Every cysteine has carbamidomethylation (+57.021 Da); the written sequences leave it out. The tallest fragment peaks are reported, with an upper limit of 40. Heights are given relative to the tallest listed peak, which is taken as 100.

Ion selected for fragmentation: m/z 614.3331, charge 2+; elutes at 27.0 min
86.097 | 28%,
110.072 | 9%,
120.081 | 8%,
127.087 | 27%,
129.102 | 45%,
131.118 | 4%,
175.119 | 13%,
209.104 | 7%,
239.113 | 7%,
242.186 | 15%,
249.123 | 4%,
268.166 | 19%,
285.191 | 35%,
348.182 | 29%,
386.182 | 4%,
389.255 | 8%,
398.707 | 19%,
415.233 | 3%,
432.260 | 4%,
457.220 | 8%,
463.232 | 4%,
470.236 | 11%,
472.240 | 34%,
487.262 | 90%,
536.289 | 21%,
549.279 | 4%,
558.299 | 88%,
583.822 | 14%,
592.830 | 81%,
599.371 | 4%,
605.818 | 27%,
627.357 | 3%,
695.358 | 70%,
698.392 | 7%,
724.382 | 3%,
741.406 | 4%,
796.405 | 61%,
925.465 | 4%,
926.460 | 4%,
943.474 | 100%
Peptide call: LK[+43.0058]FTHAPQSR
Match confidence: uncertain
Other possibilities: [+43.0058]-LKFTHAPQSR (outside chance)
Too few site-determining ions to place the modification firmly.
Source protein: Uncharacterized protein (DPMN_121837, A0A9D4GQT9)
Measured neutral mass: 1226.652 Da
Fragment annotation (top candidate):
  86.097 L/I immonium
  110.072 H immonium
  120.081 F immonium
  175.119 y1+
  209.104 int. HA
  239.113 int. TH
  249.123 int. FT
  268.166 b2-NH3+
  285.191 b2+
  348.182 y6++
  386.182 int. FTH
  398.707 y7++
  415.233 b3-NH3+
  432.260 b3+
  457.220 int. FTHA
  463.232 y8-H2O++
  470.236 y4-NH3+
  472.240 y8++
  487.262 y4+
  549.279 y9-NH3++
  558.299 y5+
  605.818 parent-NH3++
  695.358 y6+
  724.382 b6-NH3+
  741.406 b6+
  796.405 y7+
  925.465 y8-H2O+
  943.474 y8+

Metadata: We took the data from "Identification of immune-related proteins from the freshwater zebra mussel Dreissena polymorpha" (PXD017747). Organism of origin: Dreissena polymorpha. The protease here was trypsin. Which instrument? Q Exactive HF.